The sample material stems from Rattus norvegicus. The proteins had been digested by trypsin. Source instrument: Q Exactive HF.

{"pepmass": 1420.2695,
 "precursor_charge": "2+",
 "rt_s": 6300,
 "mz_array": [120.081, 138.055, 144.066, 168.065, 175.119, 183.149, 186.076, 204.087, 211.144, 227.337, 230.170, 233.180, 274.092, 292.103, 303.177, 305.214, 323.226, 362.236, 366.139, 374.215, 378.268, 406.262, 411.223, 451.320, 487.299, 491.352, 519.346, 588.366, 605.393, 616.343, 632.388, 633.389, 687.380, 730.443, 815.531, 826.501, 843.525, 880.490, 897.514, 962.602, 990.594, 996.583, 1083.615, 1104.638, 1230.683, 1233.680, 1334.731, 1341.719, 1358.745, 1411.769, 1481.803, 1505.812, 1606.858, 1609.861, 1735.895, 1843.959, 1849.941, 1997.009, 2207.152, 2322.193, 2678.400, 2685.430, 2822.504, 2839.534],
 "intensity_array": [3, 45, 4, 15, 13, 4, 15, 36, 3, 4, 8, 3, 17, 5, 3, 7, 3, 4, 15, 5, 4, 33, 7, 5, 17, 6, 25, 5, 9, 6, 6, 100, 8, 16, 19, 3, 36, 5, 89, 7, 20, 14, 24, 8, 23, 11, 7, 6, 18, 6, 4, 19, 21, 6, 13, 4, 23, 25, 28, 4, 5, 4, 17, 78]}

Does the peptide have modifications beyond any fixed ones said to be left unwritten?
Yes, report a TMTpro tag on the N-terminus.

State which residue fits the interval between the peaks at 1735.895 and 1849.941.
The gap amounts to 114.046; the matching residue is asparagine (N) at residue mass 114.043.

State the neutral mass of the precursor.
Take the m/z, subtract 1.00728, multiply what remains by 2, and you get 2838.524 Da.

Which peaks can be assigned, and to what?
120.081,imm. F
175.119,y1
183.149,int(PI-CO)
211.144,int(PI)
303.177,y2
305.214,tag ion
374.215,y3
378.268,a1
406.262,b1
411.223,int(PLAE)
487.299,y4
491.352,a2
519.346,b2
605.393,a3
616.343,y5
633.389,b3
687.380,y6
730.443,b4
815.531,a5
826.501,b5-NH3
843.525,b5
880.490,y8-NH3
897.514,y8
962.602,a6
990.594,b6
996.583,y9
1083.615,y10
1104.638,b7
1230.683,y11
1233.680,b8
1334.731,b9
1341.719,y12-NH3
1358.745,y12
1481.803,b10
1505.812,y13
1606.858,y14
1609.861,b11
1735.895,y15
1843.959,b13
1849.941,y16
1997.009,y17
2207.152,y19
2839.534,parent

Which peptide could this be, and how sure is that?
(+304.21)-TLNPIFNETFQFSVPLAELAQR
Match confidence: 0.99

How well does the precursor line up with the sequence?
Error in ppm: +0.1 (calculated m/z 1420.2693).

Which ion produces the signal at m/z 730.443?
m/z 730.443 is b4: the first 4 residues (TLNP), charge 1+.

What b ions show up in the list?
b1, b2, b3, b4, b5, b6, b7, b8, b9, b10, b11 and b13.

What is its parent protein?
Synaptotagmin-3 (Syt3, P40748), residues 357 to 378.